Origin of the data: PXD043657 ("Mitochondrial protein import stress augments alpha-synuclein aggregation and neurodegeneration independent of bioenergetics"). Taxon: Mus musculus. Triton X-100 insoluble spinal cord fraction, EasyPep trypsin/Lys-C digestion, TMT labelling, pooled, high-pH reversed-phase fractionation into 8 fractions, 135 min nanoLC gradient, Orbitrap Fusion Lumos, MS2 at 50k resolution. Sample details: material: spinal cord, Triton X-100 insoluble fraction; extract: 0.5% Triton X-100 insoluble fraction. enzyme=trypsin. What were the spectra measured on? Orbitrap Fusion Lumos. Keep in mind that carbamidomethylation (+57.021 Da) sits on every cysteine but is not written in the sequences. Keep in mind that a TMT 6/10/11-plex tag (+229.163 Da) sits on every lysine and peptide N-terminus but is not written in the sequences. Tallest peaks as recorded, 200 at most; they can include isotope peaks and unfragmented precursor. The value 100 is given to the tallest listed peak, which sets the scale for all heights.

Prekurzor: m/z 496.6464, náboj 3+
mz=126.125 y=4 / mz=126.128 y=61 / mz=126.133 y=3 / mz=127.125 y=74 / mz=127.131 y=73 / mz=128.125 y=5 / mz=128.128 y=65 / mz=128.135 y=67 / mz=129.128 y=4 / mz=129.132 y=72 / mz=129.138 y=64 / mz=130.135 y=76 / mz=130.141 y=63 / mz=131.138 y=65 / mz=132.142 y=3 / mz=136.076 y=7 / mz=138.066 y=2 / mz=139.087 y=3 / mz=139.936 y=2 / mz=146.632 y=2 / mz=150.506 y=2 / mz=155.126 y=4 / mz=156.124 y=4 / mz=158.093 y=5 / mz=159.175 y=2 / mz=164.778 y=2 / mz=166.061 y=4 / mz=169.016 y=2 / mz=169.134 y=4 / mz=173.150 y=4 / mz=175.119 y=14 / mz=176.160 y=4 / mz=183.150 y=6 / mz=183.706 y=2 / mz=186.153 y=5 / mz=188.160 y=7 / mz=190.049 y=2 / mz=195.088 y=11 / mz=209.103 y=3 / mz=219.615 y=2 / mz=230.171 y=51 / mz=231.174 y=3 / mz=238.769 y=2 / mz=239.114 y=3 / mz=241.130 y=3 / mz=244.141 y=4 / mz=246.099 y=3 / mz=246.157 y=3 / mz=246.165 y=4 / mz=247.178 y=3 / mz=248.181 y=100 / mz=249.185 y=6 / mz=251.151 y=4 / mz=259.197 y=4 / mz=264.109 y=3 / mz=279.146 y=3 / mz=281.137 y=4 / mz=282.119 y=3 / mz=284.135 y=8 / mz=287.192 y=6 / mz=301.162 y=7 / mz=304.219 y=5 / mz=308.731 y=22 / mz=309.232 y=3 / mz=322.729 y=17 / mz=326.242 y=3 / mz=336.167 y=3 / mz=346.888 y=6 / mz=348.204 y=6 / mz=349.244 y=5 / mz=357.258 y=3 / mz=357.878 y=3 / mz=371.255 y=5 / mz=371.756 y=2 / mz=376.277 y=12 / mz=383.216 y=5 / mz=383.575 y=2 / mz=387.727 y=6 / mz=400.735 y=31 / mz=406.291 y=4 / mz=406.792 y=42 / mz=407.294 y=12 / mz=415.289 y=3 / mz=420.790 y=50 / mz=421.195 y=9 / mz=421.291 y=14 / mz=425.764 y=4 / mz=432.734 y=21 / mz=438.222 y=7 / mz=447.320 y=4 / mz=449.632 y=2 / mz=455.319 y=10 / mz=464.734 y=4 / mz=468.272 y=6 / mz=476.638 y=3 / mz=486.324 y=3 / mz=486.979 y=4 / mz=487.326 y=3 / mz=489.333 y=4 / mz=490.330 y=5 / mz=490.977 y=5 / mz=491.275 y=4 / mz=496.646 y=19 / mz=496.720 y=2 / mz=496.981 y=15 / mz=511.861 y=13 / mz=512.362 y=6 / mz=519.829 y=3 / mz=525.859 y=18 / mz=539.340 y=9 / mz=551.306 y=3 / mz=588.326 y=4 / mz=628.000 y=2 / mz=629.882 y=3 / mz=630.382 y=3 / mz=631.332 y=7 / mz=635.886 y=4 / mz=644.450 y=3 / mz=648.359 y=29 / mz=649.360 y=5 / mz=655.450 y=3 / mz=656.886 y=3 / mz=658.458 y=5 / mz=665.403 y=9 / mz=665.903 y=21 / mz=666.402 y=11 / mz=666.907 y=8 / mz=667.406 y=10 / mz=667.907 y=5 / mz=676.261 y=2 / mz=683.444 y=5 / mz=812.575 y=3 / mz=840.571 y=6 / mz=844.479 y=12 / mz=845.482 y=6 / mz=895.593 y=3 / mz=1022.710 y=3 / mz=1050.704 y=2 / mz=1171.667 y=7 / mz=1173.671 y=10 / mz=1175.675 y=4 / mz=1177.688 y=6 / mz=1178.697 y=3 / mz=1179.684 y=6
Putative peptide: GKPVPIHGS[-18.0106]R
Estimated confidence: fairly confident
Intensity explained: 62%
Backbone bonds with an ion: 9 of 9
Neutral mass: 1486.917 Da
Residues whose order the peaks leave open: none
Annotated peaks: tag reporter at 130.135; tag reporter at 127.125; tag reporter at 127.131; tag reporter at 129.132; tag reporter at 128.135; tag reporter at 128.128; tag reporter at 131.138; tag reporter at 129.138; tag reporter at 130.141; tag reporter at 126.128; cleaved tag at 230.171; b4++ at 420.790; y6+ at 648.359; parent+++ at 496.646; b6++ at 525.859; b2++ at 322.729; parent+++ iso1 at 496.981; y1+ at 175.119; b4++ iso1 at 421.291; y8+ at 844.479; y4-NH3+ at 421.195; y3-NH3+ at 284.135; y3+ at 301.162; y4+ at 438.222; y6-NH3+ at 631.332; b1+ at 287.192; y8+ iso1 at 845.482; b4+ at 840.571; PIH internal at 348.204; tag reporter at 128.125; y6+ iso1 at 649.360; b3++ at 371.255; y1-NH3+ at 158.093; y2+ at 244.141; tag reporter at 126.125; a1+ at 259.197; tag reporter at 129.128; HGS[-18.0106] internal at 264.109; a6+ at 1022.710; a4+ at 812.575; tag reporter iso1 at 132.142; y5+ at 551.306; cleaved tag iso1 at 231.174; b2+ at 644.450; HGS[-18.0106]-H2O internal at 246.099; tag reporter at 126.133; b6+ at 1050.704; y4++ at 219.615; b3++ iso1 at 371.756